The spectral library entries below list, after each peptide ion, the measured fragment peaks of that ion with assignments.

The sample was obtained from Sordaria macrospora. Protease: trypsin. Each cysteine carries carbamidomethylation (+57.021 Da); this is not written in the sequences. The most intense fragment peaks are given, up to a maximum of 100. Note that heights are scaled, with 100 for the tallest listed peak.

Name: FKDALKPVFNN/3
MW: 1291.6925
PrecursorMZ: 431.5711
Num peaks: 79
115.085 2
120.081 100 imm(F)
126.491 2
126.503 1
129.102 98
133.061 41 y1
142.401 1
147.113 2
165.102 1
169.133 23
185.055 1
187.071 2
195.041 2
196.797 3
197.128 16
199.180 27
212.066 3
213.050 5
216.135 1
226.118 1
226.154 1
227.175 7
230.077 9 y2-NH3
231.148 7
242.186 2
245.127 3
247.103 2 y2
251.654 1
259.144 2 b2-NH3
262.119 4
272.126 2
274.166 5
276.170 16 b2
300.155 5 internal DAL
301.837 3
307.214 2
318.671 17
325.222 12 internal KPV
343.159 4
344.196 5 internal PVF
360.119 10
373.186 2 b3-H2O
377.146 6 y3-NH3
391.197 6 b3
391.688 2
392.213 10
428.249 5 internal KDAL
433.260 2
436.271 7
450.270 10 b8++
451.756 1 y8++
456.243 3
462.237 8 b4
472.221 2
472.291 8 internal KPVF
509.803 2
525.296 1
539.283 7
547.323 5 a5
556.239 12
556.331 2
569.308 5
575.319 11 b5
576.333 2
578.300 2
587.313 2
596.374 2
618.322 3
624.370 3
636.336 48
684.336 12
703.413 7 b6
743.422 2
752.461 3
771.438 4
802.476 3
827.969 2
850.479 3
1096.076 2
Confidence in the match: high

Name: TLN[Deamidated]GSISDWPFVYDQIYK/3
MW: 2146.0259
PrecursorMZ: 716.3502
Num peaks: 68
159.080 20
160.095 9
175.119 4
187.088 5
187.144 100 a2
195.364 3
201.087 3
215.139 15 b2
217.133 28 internal PF-CO
242.077 7 internal N[Deamidated]GS-H2O
244.092 3 internal DQ
245.127 24 internal PF
260.089 5 internal N[Deamidated]GS
263.138 3 internal VY
296.128 3
310.175 15 y2
318.670 3
327.164 4
344.195 5 internal PFV
345.176 4 internal GSIS
345.226 4
355.162 7
357.177 4 internal DQI
387.188 3 b4
395.195 4
407.155 22 internal YDQ
423.258 3 y3
438.192 3
442.194 3
456.207 5 b5-H2O
476.265 10
506.222 4 internal VYDQ
507.238 4
520.240 4 internal YDQI
534.287 4 y4-NH3
551.312 7 y4
552.329 4
569.292 5 b6-H2O
575.227 7
586.799 7 y9++
587.302 12 b6
619.315 4
622.289 4 internal PFVYD
632.355 21
657.298 6
666.344 17 y5
683.309 4
747.376 14
761.311 4
771.350 5 b8-H2O
789.353 16 b8
829.408 82 y6
848.416 22
856.383 5
857.373 15
874.401 27
877.387 6
928.475 68 y7
957.423 12 b9-H2O
959.443 6
975.443 6 b9
977.451 16
987.473 14
1048.510 29
1075.544 49 y8
1161.567 9
1172.595 65 y9
1174.579 5
Confidence in the match: fairly high